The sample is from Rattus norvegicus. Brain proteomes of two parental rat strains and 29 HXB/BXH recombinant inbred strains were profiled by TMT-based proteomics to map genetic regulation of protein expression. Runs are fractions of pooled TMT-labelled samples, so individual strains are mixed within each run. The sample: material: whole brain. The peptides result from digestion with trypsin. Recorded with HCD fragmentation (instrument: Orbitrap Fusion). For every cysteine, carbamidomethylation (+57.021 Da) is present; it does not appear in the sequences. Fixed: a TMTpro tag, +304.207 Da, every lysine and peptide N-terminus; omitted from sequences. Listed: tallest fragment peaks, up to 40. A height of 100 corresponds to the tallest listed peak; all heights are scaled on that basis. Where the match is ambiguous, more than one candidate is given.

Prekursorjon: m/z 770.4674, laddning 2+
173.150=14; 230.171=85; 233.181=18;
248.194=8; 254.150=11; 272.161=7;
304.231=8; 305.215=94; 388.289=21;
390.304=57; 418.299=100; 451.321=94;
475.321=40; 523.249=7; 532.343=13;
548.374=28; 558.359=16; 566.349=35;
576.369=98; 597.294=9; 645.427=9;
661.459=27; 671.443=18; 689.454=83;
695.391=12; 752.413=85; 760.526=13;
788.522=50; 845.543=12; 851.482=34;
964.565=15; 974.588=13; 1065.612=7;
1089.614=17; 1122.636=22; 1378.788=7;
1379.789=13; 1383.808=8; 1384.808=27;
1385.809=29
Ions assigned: y1 +K (451.321); y2 +D (566.349); y3 +E (695.391); y4 +G (752.413); y5 +V (851.482); y6 +L (964.565); y7 +T (1065.612); y8 +G (1122.636); b1 +L (418.299); b2 +G (475.321); b3 +T (576.369); b4 +L (689.454); b5 +V (788.522); b6 +G (845.543); b7 +E (974.588); b8 +D (1089.614); b3-H2O (558.359); b4-H2O (671.443); a1 (390.304); a3 (548.374); a4 (661.459); a5 (760.526); internal-GTL-H2O (254.150); internal-GTL (272.161); intact tag (305.215)
Best candidate: LGTLVGEDK
Confidence: 0.99
Competing matches: none in contention
Precursor mass error: +2.4 ppm
Bonds covered: 8 of 8
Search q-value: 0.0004
Order not shown by the fragments: none